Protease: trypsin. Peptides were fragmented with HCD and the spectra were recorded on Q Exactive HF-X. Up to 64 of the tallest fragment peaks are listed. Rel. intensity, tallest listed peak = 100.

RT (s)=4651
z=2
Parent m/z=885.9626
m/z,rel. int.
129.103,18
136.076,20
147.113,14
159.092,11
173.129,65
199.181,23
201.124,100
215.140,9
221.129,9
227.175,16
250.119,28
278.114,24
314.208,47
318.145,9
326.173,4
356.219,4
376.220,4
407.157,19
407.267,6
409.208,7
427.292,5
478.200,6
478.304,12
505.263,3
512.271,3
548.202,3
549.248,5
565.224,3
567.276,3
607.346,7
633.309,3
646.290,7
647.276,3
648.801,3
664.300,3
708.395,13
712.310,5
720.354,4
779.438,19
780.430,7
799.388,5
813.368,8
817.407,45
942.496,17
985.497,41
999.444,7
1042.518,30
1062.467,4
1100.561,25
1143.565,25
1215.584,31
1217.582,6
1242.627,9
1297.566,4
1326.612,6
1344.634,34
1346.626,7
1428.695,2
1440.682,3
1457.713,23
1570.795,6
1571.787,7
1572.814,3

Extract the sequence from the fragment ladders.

The 2+ precursor at m/z 885.9626 corresponds to a neutral mass of 1769.911 Da.

y series (read from the C-terminus; start 19.018, water plus a proton):
y1 147.113: +128.095 = K
y3 407.267: +260.154 = perhaps F + L/I (order unknown)
y4 478.304: +71.037 = A
y5 607.346: +129.042 = E
y6 708.395: +101.049 = T
y7 779.438: +71.043 = A
y8 942.496: +163.058 = Y
y10 1100.561: +158.065 = perhaps A + S, or G + T (order unknown)
y11 1215.584: +115.023 = D
y12 1344.634: +129.050 = E
y13 1457.713: +113.079 = L/I
y14 1570.795: +113.082 = L/I
From the final y ion to the full peptide (MH+): 200.12 = perhaps L/I + S, or T + V (order unknown)

The b-ion series, read from the N-terminus, with a start of 1.007 (one proton):
b2 201.124: +200.117 = perhaps L/I + S, or T + V (order unknown)
b3 314.208: +113.084 = L/I
b4 427.292: +113.084 = L/I

What the steps support is {200.117}LLED{158.065}YATEA{260.154}K; they leave the rest open. Read L as L or I.

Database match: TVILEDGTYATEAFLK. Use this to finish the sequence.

- TV: calculated 200.116, observed 200.117
- GT: calculated 158.069, observed 158.065
- FL: calculated 260.152, observed 260.154
Calculated mass 1769.909 Da; observed 1769.911 Da.

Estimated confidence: confident, 99%
Peak identities:
y1-H2O 129.103
imm(Y) 136.076
y1 147.113
a2 173.129
int IL-CO 199.181
b2 201.124
int IL 227.175
b3 314.208
int ILE 356.219
y3 407.267
b4 427.292
y4 478.304
y5 607.346
y6 708.395
y13-H2O(2+) 720.354
y7 779.438
y8 942.496
y10 1100.561
y11 1215.584
y12-H2O 1326.612
y12 1344.634
y13-NH3 1440.682
y13 1457.713
y14 1570.795
y14+i 1571.787